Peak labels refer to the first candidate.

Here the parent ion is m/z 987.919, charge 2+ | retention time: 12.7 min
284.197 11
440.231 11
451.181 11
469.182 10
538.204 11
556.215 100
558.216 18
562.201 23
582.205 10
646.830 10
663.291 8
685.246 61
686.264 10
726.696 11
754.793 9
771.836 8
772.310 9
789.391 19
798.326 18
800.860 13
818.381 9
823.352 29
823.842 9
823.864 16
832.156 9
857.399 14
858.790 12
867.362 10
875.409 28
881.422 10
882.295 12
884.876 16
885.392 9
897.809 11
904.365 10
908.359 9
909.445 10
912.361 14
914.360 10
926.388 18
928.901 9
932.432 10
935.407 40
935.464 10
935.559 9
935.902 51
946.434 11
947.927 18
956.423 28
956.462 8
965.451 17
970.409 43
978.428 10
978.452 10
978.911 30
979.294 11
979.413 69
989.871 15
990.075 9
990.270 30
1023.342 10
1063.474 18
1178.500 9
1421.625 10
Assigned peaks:
y(6) 685.246
y(7) 798.326
y(8) 912.361
y(15) 2+ 823.352
b(8) 875.409
b(10) 1063.474
b(16) 2+ 884.876
b(17) 2+ 935.407
b(8)-H2O 857.399
b(15)-H2O 2+ 818.381
b(17)-H2O 2+ 926.388
precursor-H2O 2+ 978.911
precursor-NH3 2+ 979.413
y(15) 2+ M+1 823.842
y(15) 2+ M+1 823.864
b(16) 2+ M+1 885.392
b(17) 2+ M+1 935.902
Candidate sequences:
* ESIQKDSSSTNLESM[+15.9949]DTS (90%)
Modifications: oxidation on M15; Molecular formula: C76H127N21O38S; Intensity explained: 40%; Bonds covered: 7 of 17; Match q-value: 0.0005; From protein: Cullin-associated NEDD8-dissociated protein 1 (CAND1, Q86VP6); Location: 1213-1230; Observed mass: 1973.823 Da; Order not fixed by the main ion series: E1-I3, Q4-S8, S9-T10, E13-D16

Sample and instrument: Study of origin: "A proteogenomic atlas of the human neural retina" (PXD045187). The sample under study is from Homo sapiens. Sample conditions: material: neural retina; clinical group: healthy (no visual impairment). Enzymatic digestion was performed using chymotrypsin. Mass spectrometer: timsTOF Pro 2.